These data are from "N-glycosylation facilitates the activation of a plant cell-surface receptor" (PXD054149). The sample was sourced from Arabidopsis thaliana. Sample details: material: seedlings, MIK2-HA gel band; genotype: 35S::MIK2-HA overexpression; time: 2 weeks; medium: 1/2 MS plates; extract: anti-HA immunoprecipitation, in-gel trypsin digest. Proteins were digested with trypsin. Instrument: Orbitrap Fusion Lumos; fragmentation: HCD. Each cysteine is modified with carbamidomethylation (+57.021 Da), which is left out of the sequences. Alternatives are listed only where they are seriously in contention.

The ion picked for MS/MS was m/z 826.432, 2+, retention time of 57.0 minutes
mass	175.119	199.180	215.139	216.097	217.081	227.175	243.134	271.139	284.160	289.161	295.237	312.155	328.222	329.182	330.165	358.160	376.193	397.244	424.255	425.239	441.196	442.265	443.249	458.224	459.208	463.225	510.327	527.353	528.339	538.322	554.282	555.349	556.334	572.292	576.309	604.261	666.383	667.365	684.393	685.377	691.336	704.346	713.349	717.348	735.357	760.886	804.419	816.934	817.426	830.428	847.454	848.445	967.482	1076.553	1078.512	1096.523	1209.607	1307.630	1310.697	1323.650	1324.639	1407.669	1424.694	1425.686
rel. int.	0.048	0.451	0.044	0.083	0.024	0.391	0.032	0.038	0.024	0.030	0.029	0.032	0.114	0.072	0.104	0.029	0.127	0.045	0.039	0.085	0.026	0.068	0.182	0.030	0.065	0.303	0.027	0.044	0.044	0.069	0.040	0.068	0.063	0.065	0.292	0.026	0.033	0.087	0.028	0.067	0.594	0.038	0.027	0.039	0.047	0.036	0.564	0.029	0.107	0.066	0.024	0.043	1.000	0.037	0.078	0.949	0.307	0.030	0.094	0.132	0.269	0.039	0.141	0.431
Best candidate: LLTN(deam)LEYLDLSSNR [almost certain]
Mods: deamidation on N4; Chemical formula: C72H118N18O26; Theoretical neutral mass: 1650.8465 Da; Backbone bonds with an ion: 12 of 13; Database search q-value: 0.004; Neutral mass: 1650.849 Da; Order taken from the database: none
What each peak is:
mz,ion
175.119,y1 +R
289.161,y2 +N
376.193,y3 +S
463.225,y4 +S
576.309,y5 +L
691.336,y6 +D
804.419,y7 +L
967.482,y8 +Y
1096.523,y9 +E
1209.607,y10 +L
1324.639,y11 +N(deam)
1425.686,y12 +T
713.349,y12++
227.175,b2 +LL
328.222,b3 +T
443.249,b4 +N(deam)
556.334,b5 +L
685.377,b6 +E
848.445,b7 +Y
1076.553,b9 +LD
1078.512,y9-H2O
1407.669,y12-H2O
704.346,y12-H2O++
760.886,y13-H2O++
425.239,b4-H2O
538.322,b5-H2O
667.365,b6-H2O
830.428,b7-H2O
199.180,a2
528.339,a5
817.426,precursor-H2O++
215.139,int LT
217.081,int TN(deam)
243.134,int LE
312.155,int LTN(deam)-H2O
330.165,int LTN(deam)
358.160,int N(deam)LE
459.208,int TN(deam)LE